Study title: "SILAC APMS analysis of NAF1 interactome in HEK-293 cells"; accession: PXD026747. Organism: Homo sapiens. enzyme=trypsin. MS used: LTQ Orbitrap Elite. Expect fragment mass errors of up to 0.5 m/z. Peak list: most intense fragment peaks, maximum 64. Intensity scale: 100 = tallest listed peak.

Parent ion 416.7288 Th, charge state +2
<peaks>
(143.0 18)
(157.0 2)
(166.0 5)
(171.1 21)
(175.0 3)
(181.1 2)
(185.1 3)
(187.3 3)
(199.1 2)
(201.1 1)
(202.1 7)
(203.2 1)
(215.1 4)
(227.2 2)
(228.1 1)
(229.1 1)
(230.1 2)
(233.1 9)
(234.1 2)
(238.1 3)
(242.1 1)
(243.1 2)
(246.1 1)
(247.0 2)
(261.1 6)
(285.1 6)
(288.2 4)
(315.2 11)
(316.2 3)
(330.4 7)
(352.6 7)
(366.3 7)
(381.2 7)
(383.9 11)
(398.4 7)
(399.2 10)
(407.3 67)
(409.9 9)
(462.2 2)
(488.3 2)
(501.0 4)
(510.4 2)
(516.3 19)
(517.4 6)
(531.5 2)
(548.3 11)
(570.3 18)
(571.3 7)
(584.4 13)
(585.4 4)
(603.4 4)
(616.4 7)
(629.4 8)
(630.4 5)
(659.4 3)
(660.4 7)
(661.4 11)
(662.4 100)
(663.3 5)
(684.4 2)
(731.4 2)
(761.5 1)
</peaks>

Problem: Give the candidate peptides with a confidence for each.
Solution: AVNYFSK(+4)
Confidence: 90%

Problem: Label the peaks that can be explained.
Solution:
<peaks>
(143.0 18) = a_2
(157.0 2) = unassigned
(166.0 5) = unassigned
(171.1 21) = b_2
(175.0 3) = unassigned
(181.1 2) = unassigned
(185.1 3) = unassigned
(187.3 3) = unassigned
(199.1 2) = unassigned
(201.1 1) = unassigned
(202.1 7) = unassigned
(203.2 1) = unassigned
(215.1 4) = unassigned
(227.2 2) = unassigned
(228.1 1) = unassigned
(229.1 1) = unassigned
(230.1 2) = unassigned
(233.1 9) = unassigned
(234.1 2) = unassigned
(238.1 3) = y_2
(242.1 1) = unassigned
(243.1 2) = unassigned
(246.1 1) = unassigned
(247.0 2) = unassigned
(261.1 6) = unassigned
(285.1 6) = b_3
(288.2 4) = unassigned
(315.2 11) = unassigned
(316.2 3) = unassigned
(330.4 7) = unassigned
(352.6 7) = unassigned
(366.3 7) = unassigned
(381.2 7) = unassigned
(383.9 11) = unassigned
(398.4 7) = unassigned
(399.2 10) = unassigned
(407.3 67) = p-H2O^2
(409.9 9) = unassigned
(462.2 2) = unassigned
(488.3 2) = unassigned
(501.0 4) = unassigned
(510.4 2) = unassigned
(516.3 19) = unassigned
(517.4 6) = unassigned
(531.5 2) = unassigned
(548.3 11) = y_4
(570.3 18) = unassigned
(571.3 7) = unassigned
(584.4 13) = unassigned
(585.4 4) = unassigned
(603.4 4) = unassigned
(616.4 7) = unassigned
(629.4 8) = unassigned
(630.4 5) = unassigned
(659.4 3) = unassigned
(660.4 7) = unassigned
(661.4 11) = unassigned
(662.4 100) = y_5
(663.3 5) = y_5 isotope
(684.4 2) = unassigned
(731.4 2) = unassigned
(761.5 1) = unassigned
</peaks>